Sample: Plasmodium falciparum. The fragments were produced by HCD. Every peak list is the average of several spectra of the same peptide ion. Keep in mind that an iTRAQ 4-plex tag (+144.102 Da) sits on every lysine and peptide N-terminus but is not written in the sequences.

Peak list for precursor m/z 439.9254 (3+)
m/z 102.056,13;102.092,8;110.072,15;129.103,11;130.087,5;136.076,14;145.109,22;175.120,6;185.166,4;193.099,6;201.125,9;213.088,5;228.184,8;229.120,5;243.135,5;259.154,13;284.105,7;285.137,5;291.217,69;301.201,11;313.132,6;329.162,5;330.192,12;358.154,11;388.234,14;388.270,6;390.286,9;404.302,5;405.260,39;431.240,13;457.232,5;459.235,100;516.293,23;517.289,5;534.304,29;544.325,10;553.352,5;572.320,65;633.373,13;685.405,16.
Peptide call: NAEILVENK
Confidence: secure
Alternative assignments: none
Chemical formula: C52[13C]6H100N14[15N]2O18
Calculated mass: 1316.7544 Da
Share of listed intensity explained: 75%
Order taken from the database: none
Peaks accounted for: 459.235 [b3], 291.217 [y1], 572.320 [b4], 405.260 [y2], 534.304 [y3], 516.293 [y3-H2O], 145.109 [cleaved tag], 685.405 [b5], 388.234 [y2-NH3], 633.373 [y4], 102.056 [imm(E)], 431.240 [a3], 259.154 [b1], 330.192 [b2], 544.325 [a4], 201.125 [VE-CO internal], 517.289 [y3-H2O iso1], 229.120 [VE internal], 243.135 [EI internal]